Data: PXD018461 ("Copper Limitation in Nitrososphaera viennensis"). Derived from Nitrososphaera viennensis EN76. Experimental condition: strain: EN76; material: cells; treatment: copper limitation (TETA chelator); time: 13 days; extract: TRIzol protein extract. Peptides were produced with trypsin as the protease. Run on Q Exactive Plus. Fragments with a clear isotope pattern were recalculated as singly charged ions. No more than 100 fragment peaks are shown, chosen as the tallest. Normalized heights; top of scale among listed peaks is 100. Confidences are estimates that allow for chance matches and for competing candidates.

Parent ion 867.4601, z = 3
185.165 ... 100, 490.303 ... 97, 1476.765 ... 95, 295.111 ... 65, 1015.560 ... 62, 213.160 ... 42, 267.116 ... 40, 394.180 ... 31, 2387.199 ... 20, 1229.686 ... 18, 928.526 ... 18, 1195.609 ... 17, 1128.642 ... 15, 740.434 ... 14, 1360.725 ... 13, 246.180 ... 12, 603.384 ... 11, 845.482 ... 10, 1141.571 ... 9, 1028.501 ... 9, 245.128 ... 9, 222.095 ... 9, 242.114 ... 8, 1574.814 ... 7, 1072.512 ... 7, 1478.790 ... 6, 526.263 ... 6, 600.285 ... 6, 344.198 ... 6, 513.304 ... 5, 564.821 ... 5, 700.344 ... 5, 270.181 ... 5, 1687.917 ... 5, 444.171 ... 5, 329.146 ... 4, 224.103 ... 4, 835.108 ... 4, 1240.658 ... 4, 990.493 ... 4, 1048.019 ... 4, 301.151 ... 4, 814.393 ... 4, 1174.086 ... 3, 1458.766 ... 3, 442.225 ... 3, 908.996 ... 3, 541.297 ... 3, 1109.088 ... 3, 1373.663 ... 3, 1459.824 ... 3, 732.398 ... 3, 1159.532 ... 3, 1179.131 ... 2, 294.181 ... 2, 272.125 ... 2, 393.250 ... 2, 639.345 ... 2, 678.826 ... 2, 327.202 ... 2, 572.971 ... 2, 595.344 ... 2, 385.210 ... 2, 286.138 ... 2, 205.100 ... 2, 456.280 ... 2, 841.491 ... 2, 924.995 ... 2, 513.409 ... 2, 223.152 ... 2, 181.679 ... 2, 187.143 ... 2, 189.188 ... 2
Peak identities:
y2	246.180
y3	393.250
y4	490.303
y5	603.384
y6	740.434
y7	841.491
y8	928.526
y9	1015.560
y10	1128.642
y10(2+)	564.821
y11	1229.686
y12	1360.725
y14	1574.814
y15	1687.917
b2	213.160
b3	270.181
b4	385.210
b5	442.225
b6	541.297
b11	1141.571
b12	1240.658
b19-H2O(2+)	990.493
a2	185.165
a6	513.304
internal PF	245.128
internal DGV	272.125
internal LGD	286.138
internal GDGV	329.146
internal PFV	344.198
internal KIDV	456.280
Peptide candidates:
#1 VLGDGVDEKIDVMTLSSTHLPFVK (secure, 99%)
Formula: C116H190N28O37S; Calculated mass: 2599.3567 Da; Precursor mass error: +0.7 ppm; Bonds covered: 19 of 23; Organism: Nitrososphaera viennensis; Observed mass: 2599.358 Da; Stretches of unproven order: V1-L2, D7-K9, V23-K24